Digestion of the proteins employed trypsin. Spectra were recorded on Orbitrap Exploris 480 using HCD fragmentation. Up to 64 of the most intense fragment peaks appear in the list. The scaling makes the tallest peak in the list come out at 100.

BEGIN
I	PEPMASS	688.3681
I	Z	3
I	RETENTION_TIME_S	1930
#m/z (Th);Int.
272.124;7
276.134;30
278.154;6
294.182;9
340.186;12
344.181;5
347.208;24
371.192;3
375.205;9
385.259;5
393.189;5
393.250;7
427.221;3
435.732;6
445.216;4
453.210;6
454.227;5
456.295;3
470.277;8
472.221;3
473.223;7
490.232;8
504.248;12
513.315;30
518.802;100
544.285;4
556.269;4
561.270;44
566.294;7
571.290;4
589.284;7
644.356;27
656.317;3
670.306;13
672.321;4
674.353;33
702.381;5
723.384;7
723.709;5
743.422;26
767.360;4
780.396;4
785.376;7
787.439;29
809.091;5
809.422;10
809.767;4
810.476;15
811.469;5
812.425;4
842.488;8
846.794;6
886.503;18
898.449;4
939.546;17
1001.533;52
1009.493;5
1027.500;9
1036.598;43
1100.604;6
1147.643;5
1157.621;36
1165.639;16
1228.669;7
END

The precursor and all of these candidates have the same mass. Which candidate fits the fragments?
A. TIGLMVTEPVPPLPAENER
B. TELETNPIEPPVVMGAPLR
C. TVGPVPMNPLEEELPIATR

B
Per candidate, the matched b and y ions number 1 for A, 16 for B and 1 for C.

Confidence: confident
What each peak is: y10++ 518.802, y10 1036.598, y5 513.315, y6 644.356, y7 743.422, y9 939.546, y11 1165.639, b6-H2O 670.306, int. PIE 340.186, int. PPV 294.182, b9 1027.500, y9++ 470.277, y8 842.488, b7 785.376, int. PPVV 393.250, b4 473.223, y11-H2O 1147.643, b9-H2O 1009.493, b3 344.181, int. NPIE 454.227, y3 385.259, b5-H2O 556.269, b8 898.449, b7-H2O 767.360, y4 456.295
Looks chimeric with: FAGVDVILGPEMK, 2+, precursor 688.37. Ions: b3 276.134, y2 278.154, b4 375.205, b5 490.232, y4 504.248, y5 561.270, y6 674.353, b7 702.381, y7 787.439, y8 886.503, y9 1001.533, y10 1100.604, y11 1157.621, y12 1228.669